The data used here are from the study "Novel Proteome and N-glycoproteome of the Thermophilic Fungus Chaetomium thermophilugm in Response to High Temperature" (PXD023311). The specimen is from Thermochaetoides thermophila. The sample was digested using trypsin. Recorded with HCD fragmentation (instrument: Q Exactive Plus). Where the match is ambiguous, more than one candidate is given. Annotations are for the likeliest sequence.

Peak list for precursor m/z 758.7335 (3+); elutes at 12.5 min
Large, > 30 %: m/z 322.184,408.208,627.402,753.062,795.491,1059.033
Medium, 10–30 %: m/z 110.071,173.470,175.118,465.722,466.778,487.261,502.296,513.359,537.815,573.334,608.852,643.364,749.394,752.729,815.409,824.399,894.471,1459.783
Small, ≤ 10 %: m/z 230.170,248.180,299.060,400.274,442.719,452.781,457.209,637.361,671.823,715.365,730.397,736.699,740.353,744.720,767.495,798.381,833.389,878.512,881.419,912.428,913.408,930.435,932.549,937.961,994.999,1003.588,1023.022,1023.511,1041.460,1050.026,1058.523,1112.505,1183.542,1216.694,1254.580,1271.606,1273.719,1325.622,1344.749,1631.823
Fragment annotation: y1 +R (175.12), y4 +PQS (487.26), y5 +R (643.36), y5 2+ (322.18), y7 +GD (815.41), y7 2+ (408.21), y8 +N[+0.9840] (930.44), y8 2+ (465.72), y13 (1271.61), y14 2+ +A (671.82), y15 2+ +H (740.35), y17 2+ +PA (824.40), y18 2+ +N (881.42), y19 2+ +L (937.96), b2 +[+229.1629]-GL (400.27), b3 +L (513.36), b4 +N (627.40), b6 +PA (795.49), b7 +H (932.55), b7 2+ (466.78), b8 +A (1003.59), b8 2+ (502.30), b9 2+ +A (537.82), b10 2+ +A (573.33), b11 +A (1216.69), b11 2+ (608.85), b12 +G (1273.72), b12 2+ (637.36), b13 +A (1344.75), b14 +N[+0.9840] (1459.78), b14 2+ (730.40), b16 +GD (1631.82), b17 2+ +R (894.47), y7-NH3 (798.38), y8-H2O (912.43), y8-NH3 (913.41), y8-NH3 2+ (457.21), y10-NH3 (1041.46), y11-NH3 (1112.51), y12-NH3 (1183.54), y13-NH3 (1254.58), y14-NH3 (1325.62), a6 (767.50), parent-H2O 3+ (752.73), parent-NH3 3+ (753.06), H immonium (110.07), intact tag (230.17)
ID: [+229.1629]-GLLNPAHAAAAGAN[+0.9840]GDRPQSR
Estimated confidence: 0.99
Runners-up: none
Error: -1.8 ppm
Matched intensity: 83%
Bonds covered: 15 of 20
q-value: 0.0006
Order not shown by the fragments: G1-L2, P5-A6, G15-D16, P18-S20